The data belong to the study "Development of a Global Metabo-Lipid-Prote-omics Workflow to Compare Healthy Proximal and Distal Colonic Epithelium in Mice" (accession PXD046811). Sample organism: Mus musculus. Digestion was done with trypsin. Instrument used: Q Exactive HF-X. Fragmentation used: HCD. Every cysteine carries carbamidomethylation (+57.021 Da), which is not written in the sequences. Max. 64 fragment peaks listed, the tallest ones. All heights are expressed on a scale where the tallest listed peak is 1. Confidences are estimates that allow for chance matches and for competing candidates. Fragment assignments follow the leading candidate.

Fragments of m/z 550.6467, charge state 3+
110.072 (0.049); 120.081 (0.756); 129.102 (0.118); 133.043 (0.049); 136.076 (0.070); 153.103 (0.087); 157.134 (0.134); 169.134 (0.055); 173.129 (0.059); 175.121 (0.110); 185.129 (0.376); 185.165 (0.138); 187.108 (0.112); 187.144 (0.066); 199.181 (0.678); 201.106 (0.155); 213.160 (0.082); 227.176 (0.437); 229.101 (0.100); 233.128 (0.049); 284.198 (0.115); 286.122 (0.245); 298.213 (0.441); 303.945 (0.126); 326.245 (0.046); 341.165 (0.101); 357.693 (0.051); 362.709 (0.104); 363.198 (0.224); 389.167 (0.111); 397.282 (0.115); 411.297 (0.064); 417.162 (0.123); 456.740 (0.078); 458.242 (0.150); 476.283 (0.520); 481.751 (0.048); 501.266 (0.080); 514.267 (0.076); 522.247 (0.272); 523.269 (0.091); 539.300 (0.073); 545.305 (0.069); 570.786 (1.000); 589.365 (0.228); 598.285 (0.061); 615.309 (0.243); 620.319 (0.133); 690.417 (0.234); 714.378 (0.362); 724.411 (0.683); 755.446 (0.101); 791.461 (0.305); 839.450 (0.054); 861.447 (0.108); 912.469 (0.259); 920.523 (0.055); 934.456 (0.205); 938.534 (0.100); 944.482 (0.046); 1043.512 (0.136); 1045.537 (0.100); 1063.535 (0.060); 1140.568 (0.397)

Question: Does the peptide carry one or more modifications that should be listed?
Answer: Negative.

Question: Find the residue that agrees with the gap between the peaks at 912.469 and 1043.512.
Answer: Spacing 131.043 -> methionine (M), residue mass 131.040.

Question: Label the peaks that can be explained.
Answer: 175.121 is y1 +R; 724.411 is y6; 362.709 is y6^2+; 912.469 is y8 +GM; 456.740 is y8^2+; 1043.512 is y9 +M; 1140.568 is y10 +P; 570.786 is y10^2+; 620.319 is y11^2+ +V; 227.176 is b2 +LL; 298.213 is b3 +A; 411.297 is b4 +L; 199.181 is a2; 284.198 is internal-ALV; 286.122 is internal-PMG; 397.282 is internal-LALV; 417.162 is internal-PMGM; 110.072 is imm H

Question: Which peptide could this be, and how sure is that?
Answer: LLALVPMGMPHTITR
Match probability: 99%
Probably mixed in: KGTDVNVFTTILTSR (3+, m/z 551.31): 363.198 is y3; 476.283 is y4; 501.266 is b5; 589.365 is y5; 615.309 is b6; 690.417 is y6; 714.378 is b7; 791.461 is y7; 861.447 is b8; 938.534 is y8; 1063.535 is b10